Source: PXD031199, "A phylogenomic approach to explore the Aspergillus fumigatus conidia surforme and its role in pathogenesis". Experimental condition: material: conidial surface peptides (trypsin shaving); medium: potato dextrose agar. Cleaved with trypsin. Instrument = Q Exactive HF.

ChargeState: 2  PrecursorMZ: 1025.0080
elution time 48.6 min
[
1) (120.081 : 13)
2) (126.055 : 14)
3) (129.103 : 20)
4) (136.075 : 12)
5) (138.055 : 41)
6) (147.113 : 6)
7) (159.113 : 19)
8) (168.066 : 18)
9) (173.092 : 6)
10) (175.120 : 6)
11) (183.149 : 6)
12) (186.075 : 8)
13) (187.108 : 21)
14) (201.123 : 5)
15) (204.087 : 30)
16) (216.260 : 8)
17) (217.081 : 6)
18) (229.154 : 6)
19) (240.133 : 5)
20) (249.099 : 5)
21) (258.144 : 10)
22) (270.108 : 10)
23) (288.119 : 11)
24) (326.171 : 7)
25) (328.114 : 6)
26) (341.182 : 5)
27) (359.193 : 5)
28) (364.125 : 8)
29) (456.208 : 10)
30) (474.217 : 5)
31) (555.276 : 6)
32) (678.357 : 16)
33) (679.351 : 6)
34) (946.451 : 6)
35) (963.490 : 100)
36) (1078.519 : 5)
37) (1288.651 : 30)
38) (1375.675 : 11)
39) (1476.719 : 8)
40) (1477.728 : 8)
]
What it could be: {"SVATDVTSPIDPSTPATFSR": "confident"}
Mods: none | Elemental formula: C88H141N23O33 | Calculated mass: 2048.0062 Da | Bonds covered: 11 of 19 | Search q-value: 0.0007 | Observed mass: 2048.001 Da | Stretches of unproven order: S1-V2, P9-I10, P12-T14, P15-S19
Peak labels: 120.081 F immonium, 159.113 a2+, 173.092 int AT, 175.120 y1+, 187.108 b2+, 201.123 int VT, 217.081 int TD, 240.133 b3-H2O+, 258.144 b3+, 270.108 int ATD-H2O, 288.119 int ATD, 326.171 int PID, 341.182 b4-H2O+, 359.193 b4+, 456.208 b5-H2O+, 474.217 b5+, 555.276 b6-H2O+, 678.357 y6+, 679.351 y13-H2O++, 946.451 y9-NH3+, 963.490 y9+, 1078.519 y10+, 1288.651 y12+, 1375.675 y13+, 1476.719 y14+, 1477.728 y14+ isotope